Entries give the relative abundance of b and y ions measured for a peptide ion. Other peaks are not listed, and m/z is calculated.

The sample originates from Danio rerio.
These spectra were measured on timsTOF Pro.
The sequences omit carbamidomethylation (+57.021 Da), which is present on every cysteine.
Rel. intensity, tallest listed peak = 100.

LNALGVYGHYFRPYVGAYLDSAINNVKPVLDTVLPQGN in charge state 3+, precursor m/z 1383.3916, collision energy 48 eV
415.194	100	y4
528.278	26	y5
568.345	56	b6
728.394	56	y7
731.409	20	b7
826.423	67	b14++
956.505	41	y9
1078.060	61	b19++
1152.626	35	y11
1379.227	83	y26++
1385.193	20	b25++

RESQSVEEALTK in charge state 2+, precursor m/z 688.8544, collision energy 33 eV
248.160	65	y2
361.245	100	y3
432.282	52	y4
501.242	35	b4
561.324	43	y5
588.274	28	b5
687.342	43	b6
690.367	89	y6
816.385	11	b7
876.467	21	y8
945.427	24	b8
1016.464	19	b9
1129.548	44	b10
1230.596	9	b11

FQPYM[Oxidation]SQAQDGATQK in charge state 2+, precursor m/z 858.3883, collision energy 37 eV
276.134	57	b2
373.187	13	b3
376.219	100	y3
447.256	36	y4
504.278	64	y5
536.250	73	b4
619.305	64	y6
683.286	13	b5
747.363	66	y7
818.400	66	y8
946.459	34	y9
969.413	13	b8
1033.491	16	y10
1097.472	28	b9
1180.526	16	y11
1440.642	13	y13

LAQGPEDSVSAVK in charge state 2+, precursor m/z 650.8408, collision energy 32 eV
246.181	12	y2
313.187	31	b3
317.218	21	y3
370.208	18	b4
404.250	52	y4
467.261	5	b5
503.319	15	y5
590.351	100	y6
705.378	45	y7
711.331	42	b7
798.363	10	b8
834.420	21	y8
897.431	10	b9
931.473	50	y9
984.463	10	b10
988.495	89	y10
1116.553	10	y11
1187.590	22	y12

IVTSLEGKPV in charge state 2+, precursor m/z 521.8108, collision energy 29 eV
213.160	100	b2
215.139	46	y2
314.207	24	b3
343.234	29	y3
400.255	64	y4
401.239	43	b4
514.324	76	b5
529.298	14	y5
642.382	23	y6
643.366	10	b6
700.388	26	b7
729.414	44	y7
830.462	87	y8
929.530	13	y9

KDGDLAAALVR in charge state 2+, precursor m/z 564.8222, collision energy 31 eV
244.129	15	b2
274.187	3	y2
301.151	9	b3
387.271	15	y3
416.178	21	b4
458.309	100	y4
529.262	16	b5
529.346	52	y5
600.299	23	b6
600.383	94	y6
671.336	7	b7
713.467	68	y7
742.373	14	b8
828.494	17	y8
855.457	12	b9
885.515	34	y9
954.525	3	b10
1000.542	28	y10

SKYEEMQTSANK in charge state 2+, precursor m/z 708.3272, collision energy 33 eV
216.134	46	b2
261.156	36	y2
332.193	34	y3
379.198	100	b3
419.225	51	y4
508.240	16	b4
520.273	70	y5
637.283	32	b5
648.331	23	y6
768.323	45	b6
779.372	34	y7
896.382	12	b7
908.414	39	y8
997.430	12	b8
1037.457	22	y9
1155.499	6	b10
1200.520	11	y10

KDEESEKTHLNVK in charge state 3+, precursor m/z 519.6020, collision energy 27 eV
244.129	11	b2
246.181	9	y2
305.687	33	y5++
356.211	28	y6++
360.224	37	y3
373.172	15	b3
420.259	39	y7++
473.308	74	y4
474.219	23	b8++
484.780	11	y8++
502.214	35	b4
528.296	32	y9++
542.749	42	b9++
589.246	19	b5
592.817	27	y10++
599.291	18	b10++
610.367	24	y5
656.312	18	b11++
657.338	18	y11++
705.847	40	b12++
711.415	45	y6
714.852	100	y12++
718.289	37	b6
839.510	20	y7
846.384	13	b7
968.552	7	y8
1055.584	3	y9

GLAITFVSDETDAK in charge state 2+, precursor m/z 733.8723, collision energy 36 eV
242.150	100	b3
333.177	85	y3
355.234	39	b4
434.225	45	y4
456.282	32	b5
563.267	39	y5
603.350	28	b6
678.294	25	y6
702.419	10	b7
765.326	85	y7
864.395	73	y8
1011.463	22	y9
1033.520	51	b10
1112.511	31	y10
1134.568	12	b11
1225.595	12	y11

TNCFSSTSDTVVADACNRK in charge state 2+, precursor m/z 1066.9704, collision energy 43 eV
376.129	81	b3
417.257	48	y3
523.197	26	b4
577.287	16	y4
610.229	50	b5
648.325	49	y5
697.261	75	b6
763.352	34	y6
798.309	59	b7
834.389	100	y7
933.457	56	y8
1032.526	11	y9
1101.415	27	b10
1133.573	51	y10
1299.552	41	b12

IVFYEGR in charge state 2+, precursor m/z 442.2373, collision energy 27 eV
232.140	16	y2
361.183	16	y3
524.246	37	y4
671.315	100	y5
770.383	25	y6